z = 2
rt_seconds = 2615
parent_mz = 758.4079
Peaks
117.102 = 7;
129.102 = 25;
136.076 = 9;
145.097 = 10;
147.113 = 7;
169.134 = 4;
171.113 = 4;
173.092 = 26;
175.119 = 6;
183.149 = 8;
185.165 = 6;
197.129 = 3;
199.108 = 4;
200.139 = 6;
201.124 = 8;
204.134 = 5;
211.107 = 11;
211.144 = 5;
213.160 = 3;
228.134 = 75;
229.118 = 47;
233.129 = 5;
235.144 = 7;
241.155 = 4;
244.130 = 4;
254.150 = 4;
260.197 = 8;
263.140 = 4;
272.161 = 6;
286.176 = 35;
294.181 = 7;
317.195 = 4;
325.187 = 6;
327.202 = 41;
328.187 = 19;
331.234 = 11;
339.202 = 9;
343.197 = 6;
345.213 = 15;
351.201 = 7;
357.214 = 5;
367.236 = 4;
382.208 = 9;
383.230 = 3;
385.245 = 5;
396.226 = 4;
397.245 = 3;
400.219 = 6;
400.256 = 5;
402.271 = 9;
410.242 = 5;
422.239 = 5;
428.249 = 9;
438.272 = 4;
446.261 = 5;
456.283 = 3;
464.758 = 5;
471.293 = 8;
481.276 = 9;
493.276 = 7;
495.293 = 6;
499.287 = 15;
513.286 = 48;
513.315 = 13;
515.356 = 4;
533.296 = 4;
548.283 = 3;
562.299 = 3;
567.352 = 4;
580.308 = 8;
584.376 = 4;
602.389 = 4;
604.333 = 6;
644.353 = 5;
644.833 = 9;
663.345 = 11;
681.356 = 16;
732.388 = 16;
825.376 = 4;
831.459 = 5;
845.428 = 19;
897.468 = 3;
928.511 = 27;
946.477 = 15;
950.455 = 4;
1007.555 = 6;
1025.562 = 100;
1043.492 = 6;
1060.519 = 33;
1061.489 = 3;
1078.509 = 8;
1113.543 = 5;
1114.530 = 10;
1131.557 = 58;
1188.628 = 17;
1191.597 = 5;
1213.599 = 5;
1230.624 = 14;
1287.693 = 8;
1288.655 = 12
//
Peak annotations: [(129.102, "y1-H2O"), (136.076, "immonium Y"), (147.113, "y1"), (201.124, "a2"), (211.107, "b2-H2O"), (228.134, "int. VGA"), (229.118, "b2"), (254.150, "int. PVG"), (294.181, "int. PPV"), (325.187, "int. PVGA"), (327.202, "y3-H2O"), (328.187, "b3"), (345.213, "y3"), (351.201, "int. PPVG"), (396.226, "int. PVGAA"), (422.239, "int. PPVGA"), (428.249, "y4-H2O"), (446.261, "y4"), (464.758, "y10 2+"), (493.276, "int. PPVGAA"), (513.286, "y11 2+"), (533.296, "y5"), (604.333, "y6"), (644.353, "y13 2+"), (732.388, "y8"), (831.459, "y9"), (928.511, "y10"), (1007.555, "y11-H2O"), (1025.562, "y11"), (1188.628, "y12"), (1287.693, "y13")]
Possible sequences:
* VQ[+0.9840]VYPPVGAASTPTK | probable
* VQVYPPVGAASTPTK picked at isotope +1 | unlikely
A deamidated peptide is hard to tell from a heavier isotope of the unmodified one.
Chemical formula: C69H110N16O22
Calculated mass: 1514.7981 Da
Explained intensity: 49%
Bond coverage: 11 of 14
Residues the ladder does not order: V1-Q2, G8-A9, P13-T14

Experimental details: Sample origin: Homo sapiens. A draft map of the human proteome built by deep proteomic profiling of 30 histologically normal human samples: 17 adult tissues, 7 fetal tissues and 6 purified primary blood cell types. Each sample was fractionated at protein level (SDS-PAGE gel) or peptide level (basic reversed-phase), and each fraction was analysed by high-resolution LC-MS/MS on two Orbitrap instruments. Conditions of this sample: clinical group: histologically normal; time: adult; material: retina; extract: basic reversed-phase peptide fractionation; method: basic reversed-phase fractionation, LTQ Orbitrap Elite; fraction: 09. Proteolysis: trypsin. Fragmentation used: HCD.